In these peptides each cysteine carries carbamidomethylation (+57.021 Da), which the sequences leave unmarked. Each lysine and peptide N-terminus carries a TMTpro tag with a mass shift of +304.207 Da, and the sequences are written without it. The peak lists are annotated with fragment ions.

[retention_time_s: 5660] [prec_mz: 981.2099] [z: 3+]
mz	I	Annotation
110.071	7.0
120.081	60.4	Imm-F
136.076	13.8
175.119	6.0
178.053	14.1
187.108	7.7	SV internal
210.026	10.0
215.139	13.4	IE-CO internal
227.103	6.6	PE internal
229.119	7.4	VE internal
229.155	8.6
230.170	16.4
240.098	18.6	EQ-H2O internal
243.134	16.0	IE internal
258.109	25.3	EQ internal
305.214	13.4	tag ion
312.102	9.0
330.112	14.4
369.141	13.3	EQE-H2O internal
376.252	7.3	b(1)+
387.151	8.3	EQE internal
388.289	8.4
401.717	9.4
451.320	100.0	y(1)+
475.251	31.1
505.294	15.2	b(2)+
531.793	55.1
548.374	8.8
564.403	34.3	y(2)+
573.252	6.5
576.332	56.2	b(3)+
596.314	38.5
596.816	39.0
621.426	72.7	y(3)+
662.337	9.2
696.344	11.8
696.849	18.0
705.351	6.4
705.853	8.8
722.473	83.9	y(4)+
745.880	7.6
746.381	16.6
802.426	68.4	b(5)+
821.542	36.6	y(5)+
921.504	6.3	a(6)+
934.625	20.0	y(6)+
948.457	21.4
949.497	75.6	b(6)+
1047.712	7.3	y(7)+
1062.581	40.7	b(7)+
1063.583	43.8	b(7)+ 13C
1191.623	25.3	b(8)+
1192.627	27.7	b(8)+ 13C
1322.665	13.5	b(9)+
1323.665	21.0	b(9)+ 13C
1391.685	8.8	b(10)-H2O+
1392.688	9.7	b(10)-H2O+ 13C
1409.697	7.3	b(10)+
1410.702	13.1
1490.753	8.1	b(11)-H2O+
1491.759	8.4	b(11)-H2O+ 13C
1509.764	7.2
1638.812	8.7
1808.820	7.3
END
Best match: AEAPEFIEMSVEQEILVTGIK
Confidence in the match: near certain
Calculated mass: 2940.6015 Da
Precursor mass error: +2.2 ppm
Explained intensity: 70%
Measured neutral mass: 2940.608 Da
Cleavage: one end was not made by the enzyme
Stretches of unproven order: P4-E5, V11-E14

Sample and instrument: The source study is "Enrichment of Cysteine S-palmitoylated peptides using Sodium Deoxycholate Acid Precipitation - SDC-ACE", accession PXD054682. The study's record names Acyrthosiphon pisum and Mus musculus. Sample conditions: material: tissue membrane protein fraction (pooled TMT mix of six tissues); tmt channels: kidney, heart, brain, liver, brown adipose tissue, white adipose tissue (2 replicates each), tissue mixture; extract: SDC-ACE enriched de-palmitoylated peptides; method: TMTpro labelling, high pH RP fractionation, Orbitrap Exploris 480, HCD; fraction: high pH fraction 04. The enzyme used for digestion was trypsin. Dissociation method: HCD.